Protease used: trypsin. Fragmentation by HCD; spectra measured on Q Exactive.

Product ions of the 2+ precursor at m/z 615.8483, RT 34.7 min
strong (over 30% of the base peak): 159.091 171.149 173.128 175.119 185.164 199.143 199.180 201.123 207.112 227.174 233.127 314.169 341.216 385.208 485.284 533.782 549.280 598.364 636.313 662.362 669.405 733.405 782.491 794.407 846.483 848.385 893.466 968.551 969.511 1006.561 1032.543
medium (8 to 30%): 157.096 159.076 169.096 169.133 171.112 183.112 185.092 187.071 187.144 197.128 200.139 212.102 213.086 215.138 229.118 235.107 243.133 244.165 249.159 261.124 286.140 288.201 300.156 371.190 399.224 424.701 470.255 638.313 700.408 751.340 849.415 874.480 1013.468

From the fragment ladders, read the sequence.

The precursor has m/z 615.8483 and charge 2+, which gives a neutral mass of 1229.682 Da.

y ladder from the C-terminus, baseline water + proton = 19.018:
y1 175.119: +156.101 = R
y 549.280: +374.161 = a stretch that the mass alone does not identify
y 662.362: +113.082 = L/I
y 733.405: +71.043 = A
y 846.483: +113.078 = L/I
y 1032.543: +186.060 = a gap, perhaps W, or A + D, or E + G
What is left from the last y ion to MH+: 198.15 = a mass that would fit V + V

Beginning at a proton (1.007), read the b ions from the N-terminus:
b2 199.143: +198.136 = a mass that would fit V + V
b3 314.169: +115.026 = D
b4 385.208: +71.039 = A

The steps fix <gap 198.136>DALAL<gap 374.161>R, where a mass stands for residues that they leave open. Each L may be isoleucine.

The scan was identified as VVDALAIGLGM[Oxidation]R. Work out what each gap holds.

- VV: calculated 198.137, observed 198.136
- GLGM[Oxidation]: calculated 374.162, observed 374.161
Calculated mass 1229.680 Da; observed 1229.682 Da.

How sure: confident, 99%
Ions assigned: 171.15 -> a2, 175.12 -> y1, 199.14 -> b2, 286.14 -> internal VDA, 300.16 -> internal DAL, 314.17 -> b3, 341.22 -> internal IGLG, 371.19 -> internal DALA, 385.21 -> b4, 399.22 -> internal VDAL, 485.28 -> y5-CH4SO, 549.28 -> y5, 598.36 -> y6-CH4SO, 662.36 -> y6, 669.41 -> y7-CH4SO, 733.41 -> y7, 782.49 -> y8-CH4SO, 846.48 -> y8, 968.55 -> y10-CH4SO, 1032.54 -> y10